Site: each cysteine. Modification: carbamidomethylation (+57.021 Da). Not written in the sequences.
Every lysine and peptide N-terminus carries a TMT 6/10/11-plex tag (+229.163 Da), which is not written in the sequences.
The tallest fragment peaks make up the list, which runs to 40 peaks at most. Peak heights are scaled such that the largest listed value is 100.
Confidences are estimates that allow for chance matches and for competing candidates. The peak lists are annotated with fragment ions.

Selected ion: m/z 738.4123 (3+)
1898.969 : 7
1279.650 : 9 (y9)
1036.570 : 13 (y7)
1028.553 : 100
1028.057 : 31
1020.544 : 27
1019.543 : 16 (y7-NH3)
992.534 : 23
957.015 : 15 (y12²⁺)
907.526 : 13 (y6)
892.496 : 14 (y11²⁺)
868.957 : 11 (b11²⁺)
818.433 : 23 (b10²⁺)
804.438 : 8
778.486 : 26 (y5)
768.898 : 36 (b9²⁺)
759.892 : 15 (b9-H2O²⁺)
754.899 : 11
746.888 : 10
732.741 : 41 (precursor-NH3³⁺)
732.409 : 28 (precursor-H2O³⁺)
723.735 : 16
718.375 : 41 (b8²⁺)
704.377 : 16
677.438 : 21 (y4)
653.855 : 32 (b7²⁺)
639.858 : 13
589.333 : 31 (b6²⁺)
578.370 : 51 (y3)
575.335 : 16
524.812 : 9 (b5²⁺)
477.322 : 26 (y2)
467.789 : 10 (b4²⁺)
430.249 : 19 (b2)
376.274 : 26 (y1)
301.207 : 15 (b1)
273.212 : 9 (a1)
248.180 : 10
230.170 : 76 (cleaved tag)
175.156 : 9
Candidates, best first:
  AEFKNEEETVTTK, probability 0.99
Elemental formula: C89[13C]12H164N19[15N]3O32
Monoisotopic mass: 2212.2196 Da
Precursor mass error: -2.0 ppm
Share of listed intensity explained: 68%
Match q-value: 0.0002
Precursor neutral mass: 2212.215 Da

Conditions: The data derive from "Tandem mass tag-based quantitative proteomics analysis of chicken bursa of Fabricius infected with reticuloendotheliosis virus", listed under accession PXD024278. Taxonomy: Gallus gallus. Conditions of this sample: strain: specific-pathogen-free chicken; material: bursa of Fabricius; fraction: 5. Protease for the digest: trypsin. Recorded with HCD fragmentation (instrument: Q Exactive Plus).